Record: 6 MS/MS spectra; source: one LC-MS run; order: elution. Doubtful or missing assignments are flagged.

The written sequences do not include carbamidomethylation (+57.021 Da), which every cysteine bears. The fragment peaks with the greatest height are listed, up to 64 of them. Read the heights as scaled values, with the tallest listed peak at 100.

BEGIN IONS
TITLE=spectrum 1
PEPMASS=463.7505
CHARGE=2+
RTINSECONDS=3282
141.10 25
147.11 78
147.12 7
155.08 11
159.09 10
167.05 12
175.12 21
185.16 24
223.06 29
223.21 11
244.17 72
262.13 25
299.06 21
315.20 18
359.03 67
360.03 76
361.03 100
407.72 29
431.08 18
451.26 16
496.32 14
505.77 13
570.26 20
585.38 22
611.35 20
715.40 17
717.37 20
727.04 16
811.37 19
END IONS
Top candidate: GPGAESAIPK
Confidence: 0.70
Peak labels:
- y1, 147.11
- b2, 155.08
- y2, 244.17
- b7, 570.26
- y7, 715.40

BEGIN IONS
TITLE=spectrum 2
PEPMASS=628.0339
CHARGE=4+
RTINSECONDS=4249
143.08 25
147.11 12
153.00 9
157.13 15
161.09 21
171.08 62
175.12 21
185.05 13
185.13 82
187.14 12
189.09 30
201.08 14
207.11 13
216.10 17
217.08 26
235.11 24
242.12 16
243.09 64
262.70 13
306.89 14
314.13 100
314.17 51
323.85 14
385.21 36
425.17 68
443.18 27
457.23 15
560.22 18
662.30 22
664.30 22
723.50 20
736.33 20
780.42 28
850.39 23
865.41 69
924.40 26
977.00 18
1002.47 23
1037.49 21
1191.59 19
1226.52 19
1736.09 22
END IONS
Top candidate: no confident match

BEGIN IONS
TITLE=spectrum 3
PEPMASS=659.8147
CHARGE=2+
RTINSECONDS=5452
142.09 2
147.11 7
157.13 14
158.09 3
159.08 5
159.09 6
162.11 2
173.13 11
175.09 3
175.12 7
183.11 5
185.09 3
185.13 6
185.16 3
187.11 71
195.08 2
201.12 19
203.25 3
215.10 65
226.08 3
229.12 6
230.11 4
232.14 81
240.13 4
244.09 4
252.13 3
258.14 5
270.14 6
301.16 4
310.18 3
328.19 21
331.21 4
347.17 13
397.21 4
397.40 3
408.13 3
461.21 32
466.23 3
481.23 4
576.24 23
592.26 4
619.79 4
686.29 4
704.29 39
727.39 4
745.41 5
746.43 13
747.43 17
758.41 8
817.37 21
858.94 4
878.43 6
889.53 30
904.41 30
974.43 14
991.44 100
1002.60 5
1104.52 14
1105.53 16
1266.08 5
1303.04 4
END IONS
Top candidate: no confident match

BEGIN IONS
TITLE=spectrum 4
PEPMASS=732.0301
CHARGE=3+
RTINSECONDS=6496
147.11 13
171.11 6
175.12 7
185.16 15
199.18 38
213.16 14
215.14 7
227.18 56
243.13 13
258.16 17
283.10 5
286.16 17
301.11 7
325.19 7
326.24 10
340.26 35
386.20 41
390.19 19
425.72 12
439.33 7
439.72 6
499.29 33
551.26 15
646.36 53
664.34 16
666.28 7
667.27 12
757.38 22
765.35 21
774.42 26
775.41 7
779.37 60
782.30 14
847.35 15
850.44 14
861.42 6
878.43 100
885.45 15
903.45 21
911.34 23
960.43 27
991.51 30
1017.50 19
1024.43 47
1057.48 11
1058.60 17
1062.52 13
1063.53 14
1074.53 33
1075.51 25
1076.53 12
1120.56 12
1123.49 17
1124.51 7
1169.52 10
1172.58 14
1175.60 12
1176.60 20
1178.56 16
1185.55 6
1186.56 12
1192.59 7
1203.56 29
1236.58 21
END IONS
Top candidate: unknown

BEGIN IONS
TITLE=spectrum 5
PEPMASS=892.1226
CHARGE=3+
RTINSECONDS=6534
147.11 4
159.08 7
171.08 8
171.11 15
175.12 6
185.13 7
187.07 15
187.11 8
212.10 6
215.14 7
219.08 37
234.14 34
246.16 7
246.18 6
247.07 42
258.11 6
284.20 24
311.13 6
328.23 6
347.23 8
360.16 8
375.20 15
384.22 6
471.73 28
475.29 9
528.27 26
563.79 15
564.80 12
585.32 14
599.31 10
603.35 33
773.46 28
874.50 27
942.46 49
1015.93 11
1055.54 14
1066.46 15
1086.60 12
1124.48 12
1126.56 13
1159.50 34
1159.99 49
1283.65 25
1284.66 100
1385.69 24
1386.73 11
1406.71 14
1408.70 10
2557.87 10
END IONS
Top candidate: unknown

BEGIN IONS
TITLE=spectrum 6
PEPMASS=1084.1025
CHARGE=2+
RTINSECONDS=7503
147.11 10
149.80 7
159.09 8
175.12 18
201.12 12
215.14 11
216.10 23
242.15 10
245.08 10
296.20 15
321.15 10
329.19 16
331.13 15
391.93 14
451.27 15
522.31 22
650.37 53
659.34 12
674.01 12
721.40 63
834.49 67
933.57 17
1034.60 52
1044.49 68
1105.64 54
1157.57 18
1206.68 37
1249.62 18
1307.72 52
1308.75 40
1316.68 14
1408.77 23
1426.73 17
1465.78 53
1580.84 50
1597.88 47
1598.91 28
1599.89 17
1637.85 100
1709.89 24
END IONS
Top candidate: unknown

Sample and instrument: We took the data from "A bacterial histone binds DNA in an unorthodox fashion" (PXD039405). Digestion was done with trypsin. Dissociation method: HCD.